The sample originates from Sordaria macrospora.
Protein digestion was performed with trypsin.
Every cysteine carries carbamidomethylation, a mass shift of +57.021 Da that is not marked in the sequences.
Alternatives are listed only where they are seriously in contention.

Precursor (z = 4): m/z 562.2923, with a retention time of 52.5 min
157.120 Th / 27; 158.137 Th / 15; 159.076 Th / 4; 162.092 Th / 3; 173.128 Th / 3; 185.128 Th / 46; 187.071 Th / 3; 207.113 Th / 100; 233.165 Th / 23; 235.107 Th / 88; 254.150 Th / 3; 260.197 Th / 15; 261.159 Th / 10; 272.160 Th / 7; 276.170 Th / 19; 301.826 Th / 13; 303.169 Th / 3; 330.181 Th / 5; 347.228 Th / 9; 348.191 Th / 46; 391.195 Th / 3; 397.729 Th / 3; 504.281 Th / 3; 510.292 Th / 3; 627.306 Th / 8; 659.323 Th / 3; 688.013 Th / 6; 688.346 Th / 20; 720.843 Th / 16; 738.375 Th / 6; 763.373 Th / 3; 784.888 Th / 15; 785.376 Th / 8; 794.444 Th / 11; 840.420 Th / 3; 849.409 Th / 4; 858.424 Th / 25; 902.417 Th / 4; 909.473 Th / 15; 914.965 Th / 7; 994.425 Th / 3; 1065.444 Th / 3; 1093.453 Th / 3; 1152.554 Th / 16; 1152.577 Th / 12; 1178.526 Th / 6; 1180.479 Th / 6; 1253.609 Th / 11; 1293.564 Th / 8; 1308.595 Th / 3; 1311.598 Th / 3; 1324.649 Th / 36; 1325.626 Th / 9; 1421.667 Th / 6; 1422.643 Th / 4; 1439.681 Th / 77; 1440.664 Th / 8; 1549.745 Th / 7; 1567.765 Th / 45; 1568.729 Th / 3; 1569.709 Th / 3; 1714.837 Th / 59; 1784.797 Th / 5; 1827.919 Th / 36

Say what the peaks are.
int(SF-CO): 207.113
int(SF): 235.107
y13: 1439.681
y15: 1714.837
b2: 185.128
int(ISF): 348.191
y14: 1567.765
y16: 1827.919
y12: 1324.649
int(FL-CO): 233.165
int(FK): 276.170
y10: 1152.554
y7: 909.473
y2: 260.197
y11: 1253.609
y6: 794.444
int(FL): 261.159
y3: 347.228
y11^2: 627.306
b3: 272.160
y14-H2O: 1549.745
y13-H2O: 1421.667
y18^3: 688.013
int(ISF-H2O): 330.181
int(TG): 159.076
y15-NH3^2: 849.409
y13-NH3: 1422.643
int(LFKD): 504.281
int(DA): 187.071
b3-H2O: 254.150
int(FKD): 391.195
y6^2: 397.729
y4: 510.292

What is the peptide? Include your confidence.
AISFLFKDATGGEDRQYSLK (0.99)